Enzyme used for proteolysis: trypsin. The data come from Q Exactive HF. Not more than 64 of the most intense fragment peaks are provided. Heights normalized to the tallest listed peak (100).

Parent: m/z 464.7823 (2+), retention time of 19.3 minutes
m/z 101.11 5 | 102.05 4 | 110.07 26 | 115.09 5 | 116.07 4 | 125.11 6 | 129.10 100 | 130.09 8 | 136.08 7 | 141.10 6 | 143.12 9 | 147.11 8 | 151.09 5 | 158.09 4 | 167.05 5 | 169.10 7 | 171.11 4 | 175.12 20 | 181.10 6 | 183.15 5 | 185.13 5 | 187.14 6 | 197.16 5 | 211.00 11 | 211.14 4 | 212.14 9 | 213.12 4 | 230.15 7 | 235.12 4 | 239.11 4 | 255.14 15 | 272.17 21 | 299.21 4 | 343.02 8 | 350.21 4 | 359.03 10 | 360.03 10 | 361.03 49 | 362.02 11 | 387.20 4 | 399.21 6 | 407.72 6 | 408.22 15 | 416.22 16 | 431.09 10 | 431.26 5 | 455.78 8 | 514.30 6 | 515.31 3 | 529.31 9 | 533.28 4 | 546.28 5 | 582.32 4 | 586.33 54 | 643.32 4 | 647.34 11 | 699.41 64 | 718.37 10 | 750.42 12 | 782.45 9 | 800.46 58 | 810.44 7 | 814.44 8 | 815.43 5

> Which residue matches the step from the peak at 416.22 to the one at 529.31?
The residue mass of leucine or isoleucine (L/I) is 113.08, which matches the gap of 113.09.

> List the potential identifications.
KTIGIGSPR (confident, 99%)

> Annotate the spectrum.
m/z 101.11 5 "a1" | 102.05 4 "?" | 110.07 26 "?" | 115.09 5 "?" | 116.07 4 "?" | 125.11 6 "?" | 129.10 100 "?" | 130.09 8 "?" | 136.08 7 "?" | 141.10 6 "?" | 143.12 9 "?" | 147.11 8 "?" | 151.09 5 "?" | 158.09 4 "y1-NH3" | 167.05 5 "?" | 169.10 7 "?" | 171.11 4 "?" | 175.12 20 "y1" | 181.10 6 "?" | 183.15 5 "?" | 185.13 5 "?" | 187.14 6 "?" | 197.16 5 "?" | 211.00 11 "?" | 211.14 4 "?" | 212.14 9 "b2-H2O" | 213.12 4 "b2-NH3" | 230.15 7 "b2" | 235.12 4 "?" | 239.11 4 "?" | 255.14 15 "y2-NH3" | 272.17 21 "y2" | 299.21 4 "?" | 343.02 8 "?" | 350.21 4 "y7²⁺" | 359.03 10 "?" | 360.03 10 "?" | 361.03 49 "?" | 362.02 11 "?" | 387.20 4 "?" | 399.21 6 "?" | 407.72 6 "?" | 408.22 15 "?" | 416.22 16 "y4" | 431.09 10 "?" | 431.26 5 "?" | 455.78 8 "parent-H2O²⁺" | 514.30 6 "?" | 515.31 3 "?" | 529.31 9 "y5" | 533.28 4 "?" | 546.28 5 "?" | 582.32 4 "?" | 586.33 54 "y6" | 643.32 4 "?" | 647.34 11 "?" | 699.41 64 "y7" | 718.37 10 "?" | 750.42 12 "?" | 782.45 9 "y8-H2O" | 800.46 58 "y8" | 810.44 7 "?" | 814.44 8 "?" | 815.43 5 "?"
Probably mixed in: LPATDGQVK/2 at m/z 464.76, with y1 147.11, b2 211.14, y4 431.26, y5 546.28, y6 647.34, y7 718.37, y8 815.43